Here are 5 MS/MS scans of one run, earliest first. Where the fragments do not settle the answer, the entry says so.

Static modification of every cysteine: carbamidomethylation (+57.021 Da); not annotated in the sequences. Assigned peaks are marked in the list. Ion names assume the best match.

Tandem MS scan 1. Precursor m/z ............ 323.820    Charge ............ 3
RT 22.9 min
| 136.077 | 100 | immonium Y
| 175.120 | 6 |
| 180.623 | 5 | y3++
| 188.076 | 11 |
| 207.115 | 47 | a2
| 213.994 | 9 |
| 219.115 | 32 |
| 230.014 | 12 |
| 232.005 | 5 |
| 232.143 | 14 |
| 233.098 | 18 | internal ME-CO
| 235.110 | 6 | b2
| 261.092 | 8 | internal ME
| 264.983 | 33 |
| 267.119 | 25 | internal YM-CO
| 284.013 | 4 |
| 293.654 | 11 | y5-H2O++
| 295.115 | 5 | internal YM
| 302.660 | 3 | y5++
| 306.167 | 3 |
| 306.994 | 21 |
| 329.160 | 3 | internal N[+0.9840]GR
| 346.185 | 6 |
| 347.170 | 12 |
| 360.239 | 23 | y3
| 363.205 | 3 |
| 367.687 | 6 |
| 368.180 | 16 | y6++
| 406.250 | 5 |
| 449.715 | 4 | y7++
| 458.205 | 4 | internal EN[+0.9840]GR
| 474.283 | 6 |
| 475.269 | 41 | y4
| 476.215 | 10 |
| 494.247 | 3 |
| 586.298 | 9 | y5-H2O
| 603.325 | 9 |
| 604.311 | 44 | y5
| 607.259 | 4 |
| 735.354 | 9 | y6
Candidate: AYMEN[+0.9840]GRK
Match probability: 0.98
Chemical formula: C40H64N12O14S
Intensity explained: 64%
Cleavages seen: 5 of 7
Species: Homo sapiens

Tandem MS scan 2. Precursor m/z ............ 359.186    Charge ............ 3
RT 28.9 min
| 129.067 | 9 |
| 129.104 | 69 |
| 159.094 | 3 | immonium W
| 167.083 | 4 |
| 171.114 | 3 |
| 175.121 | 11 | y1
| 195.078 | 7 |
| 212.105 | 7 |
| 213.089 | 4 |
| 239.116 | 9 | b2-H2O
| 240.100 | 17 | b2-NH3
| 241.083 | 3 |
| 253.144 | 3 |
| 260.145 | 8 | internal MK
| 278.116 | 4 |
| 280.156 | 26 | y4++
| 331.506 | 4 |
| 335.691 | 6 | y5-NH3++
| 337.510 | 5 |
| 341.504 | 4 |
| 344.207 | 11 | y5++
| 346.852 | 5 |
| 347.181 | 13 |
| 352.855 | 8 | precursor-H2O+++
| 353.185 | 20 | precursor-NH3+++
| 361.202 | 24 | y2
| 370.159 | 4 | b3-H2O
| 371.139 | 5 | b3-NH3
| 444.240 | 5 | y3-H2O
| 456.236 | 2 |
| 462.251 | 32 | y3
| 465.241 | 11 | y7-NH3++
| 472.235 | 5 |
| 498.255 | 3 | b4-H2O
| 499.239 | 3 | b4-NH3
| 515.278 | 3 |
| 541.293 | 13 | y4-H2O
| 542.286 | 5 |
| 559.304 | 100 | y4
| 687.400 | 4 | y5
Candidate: QQMKPTWR selected as M+1
Match probability: 0.65
Other contenders: Q[+0.9840]QMKPTWR, 0.15; QQ[+0.9840]MKPTWR, 0.10
Species: Homo sapiens

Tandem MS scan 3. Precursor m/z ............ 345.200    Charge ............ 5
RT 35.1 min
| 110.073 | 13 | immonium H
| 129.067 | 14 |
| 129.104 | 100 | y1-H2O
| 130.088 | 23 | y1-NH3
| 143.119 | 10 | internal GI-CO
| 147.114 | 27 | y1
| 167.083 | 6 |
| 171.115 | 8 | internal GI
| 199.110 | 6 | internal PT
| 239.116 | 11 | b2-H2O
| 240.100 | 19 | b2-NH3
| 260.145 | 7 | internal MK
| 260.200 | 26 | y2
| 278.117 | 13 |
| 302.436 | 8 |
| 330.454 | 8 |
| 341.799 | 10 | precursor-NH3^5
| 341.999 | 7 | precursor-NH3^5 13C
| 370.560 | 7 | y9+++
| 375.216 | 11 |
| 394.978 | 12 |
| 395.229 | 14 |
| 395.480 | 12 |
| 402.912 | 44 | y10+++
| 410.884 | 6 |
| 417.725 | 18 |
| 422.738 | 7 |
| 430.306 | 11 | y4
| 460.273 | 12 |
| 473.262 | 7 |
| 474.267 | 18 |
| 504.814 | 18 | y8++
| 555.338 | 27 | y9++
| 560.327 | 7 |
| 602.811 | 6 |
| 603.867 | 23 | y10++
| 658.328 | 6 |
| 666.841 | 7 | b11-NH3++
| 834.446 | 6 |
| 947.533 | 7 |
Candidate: QQMKPTWRVHGIIK
Match probability: 0.90
Chemical formula: C78H128N24O18S
Intensity explained: 67%
Cleavages seen: 6 of 13
Species: Homo sapiens

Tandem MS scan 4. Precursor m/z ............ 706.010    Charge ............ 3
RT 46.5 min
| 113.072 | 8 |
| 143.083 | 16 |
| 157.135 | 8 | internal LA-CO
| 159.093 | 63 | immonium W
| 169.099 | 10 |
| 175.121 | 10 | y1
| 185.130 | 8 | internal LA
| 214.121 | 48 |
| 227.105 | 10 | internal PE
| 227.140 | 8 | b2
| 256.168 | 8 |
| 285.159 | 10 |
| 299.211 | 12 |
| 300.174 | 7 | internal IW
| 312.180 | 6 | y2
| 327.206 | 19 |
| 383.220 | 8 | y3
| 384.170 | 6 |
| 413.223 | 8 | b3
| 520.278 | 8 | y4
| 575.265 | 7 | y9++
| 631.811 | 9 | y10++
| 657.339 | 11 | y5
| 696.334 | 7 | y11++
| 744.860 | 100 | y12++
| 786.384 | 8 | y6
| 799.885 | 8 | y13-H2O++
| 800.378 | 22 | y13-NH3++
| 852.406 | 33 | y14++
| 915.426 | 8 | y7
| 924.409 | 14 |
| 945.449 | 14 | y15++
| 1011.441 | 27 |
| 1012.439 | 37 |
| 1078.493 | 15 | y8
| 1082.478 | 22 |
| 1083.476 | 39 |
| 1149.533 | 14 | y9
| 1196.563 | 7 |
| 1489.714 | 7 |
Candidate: [+42.0106]-AIWSQPELAYEEHHAHR
Match probability: 0.99
Chemical formula: C95H134N28O28
Intensity explained: 58%
Cleavages seen: 14 of 16
Species: Homo sapiens

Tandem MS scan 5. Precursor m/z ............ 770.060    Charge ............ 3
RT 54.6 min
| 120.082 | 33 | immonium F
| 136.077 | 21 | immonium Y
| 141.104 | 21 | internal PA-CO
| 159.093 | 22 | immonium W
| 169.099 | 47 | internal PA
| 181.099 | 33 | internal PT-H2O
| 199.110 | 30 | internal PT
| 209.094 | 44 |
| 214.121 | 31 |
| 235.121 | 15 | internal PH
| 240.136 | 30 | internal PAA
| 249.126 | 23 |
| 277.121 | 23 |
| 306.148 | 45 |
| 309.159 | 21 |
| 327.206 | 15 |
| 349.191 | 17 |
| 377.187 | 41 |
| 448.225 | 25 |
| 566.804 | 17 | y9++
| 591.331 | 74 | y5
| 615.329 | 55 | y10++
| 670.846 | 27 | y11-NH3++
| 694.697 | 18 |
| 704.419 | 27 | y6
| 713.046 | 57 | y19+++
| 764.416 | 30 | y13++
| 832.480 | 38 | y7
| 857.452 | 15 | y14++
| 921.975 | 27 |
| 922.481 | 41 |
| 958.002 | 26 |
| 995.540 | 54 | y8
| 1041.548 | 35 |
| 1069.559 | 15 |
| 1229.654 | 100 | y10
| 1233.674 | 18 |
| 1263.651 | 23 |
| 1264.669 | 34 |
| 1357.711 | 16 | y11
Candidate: [+42.0106]-EPPAASWAVQPHYQLPTAFR
Match probability: 0.90
Chemical formula: C108H154N28O29
Intensity explained: 59%
Cleavages seen: 10 of 19
Species: Homo sapiens

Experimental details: Sample: Homo sapiens. Proteolytic enzyme: trypsin. Peptides were fragmented with HCD.